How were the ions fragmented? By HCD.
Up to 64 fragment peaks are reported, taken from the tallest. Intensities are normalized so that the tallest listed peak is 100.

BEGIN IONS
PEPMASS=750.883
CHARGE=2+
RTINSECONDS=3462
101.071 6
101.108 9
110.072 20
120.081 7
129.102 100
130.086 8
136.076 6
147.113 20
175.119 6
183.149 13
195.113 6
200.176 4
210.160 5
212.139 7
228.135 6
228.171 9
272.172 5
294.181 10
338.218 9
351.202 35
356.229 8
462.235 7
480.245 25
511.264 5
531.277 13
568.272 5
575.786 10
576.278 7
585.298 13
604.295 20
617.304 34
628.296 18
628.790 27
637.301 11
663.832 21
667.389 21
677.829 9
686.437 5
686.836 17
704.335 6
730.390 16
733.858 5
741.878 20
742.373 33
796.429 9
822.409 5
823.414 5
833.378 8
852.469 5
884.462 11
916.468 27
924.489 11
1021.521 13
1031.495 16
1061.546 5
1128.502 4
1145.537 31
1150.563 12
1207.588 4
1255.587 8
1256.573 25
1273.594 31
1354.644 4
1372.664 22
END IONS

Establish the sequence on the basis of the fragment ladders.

Precursor neutral mass is 1499.751 Da (m/z 750.883, charge state 2+).

With water plus a proton (19.018) as the starting point, the y ladder from the C-terminus reads:
y1 147.113: +128.095 = K
y2 294.181: +147.068 = F
y3 351.202: +57.021 = G
y4 480.245: +129.043 = E
y5 617.304: +137.059 = H
y6 730.390: +113.086 = L/I
y7 916.468: +186.078 = W
y8 1031.495: +115.027 = D
y9 1145.537: +114.042 = N
y10 1273.594: +128.057 = Q
y11 1372.664: +99.070 = V
The last y ion falls 128.09 short of MH+, which corresponds to K

The b series is read from the N-terminus and starts from a proton (1.007):
b2 228.171: +227.164 = a gap (could be K + V, in either order)
b3 356.229: +128.058 = Q
b5 585.298: +229.069 = a gap (could be D + N, in either order)
b7 884.462: +299.164 = a gap (could be L/I + W, in either order)
b8 1021.521: +137.059 = H
b9 1150.563: +129.042 = E
b10 1207.588: +57.025 = G
b11 1354.644: +147.056 = F
Remainder from the last b ion to MH+ minus water: 128.10 = K

KVQNDWLHEGFK is the matched peptide, and its calculated mass is 1499.752 Da. The mass differences alone cannot distinguish L from I.

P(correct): 0.99
Fragment ions: 101.071 is immonium Q, 101.108 is a1, 110.072 is immonium H, 120.081 is immonium F, 129.102 is y1-H2O, 130.086 is y1-NH3, 147.113 is y1, 200.176 is a2, 210.160 is b2-H2O, 228.135 is internal-VQ, 228.171 is b2, 294.181 is y2, 338.218 is b3-H2O, 351.202 is y3, 356.229 is b3, 462.235 is y4-H2O, 480.245 is y4, 511.264 is b8^2, 568.272 is b5-NH3, 575.786 is b9^2, 585.298 is b5, 604.295 is b10^2, 617.304 is y5, 628.296 is y10-H2O^2, 628.790 is y10-NH3^2, 637.301 is y10^2, 677.829 is b11^2, 686.836 is y11^2, 730.390 is y6, 741.878 is precursor-H2O^2, 742.373 is precursor-NH3^2, 884.462 is b7, 916.468 is y7, 1021.521 is b8, 1031.495 is y8, 1128.502 is y9-NH3, 1145.537 is y9, 1150.563 is b9, 1207.588 is b10, 1255.587 is y10-H2O, 1256.573 is y10-NH3, 1273.594 is y10, 1354.644 is b11, 1372.664 is y11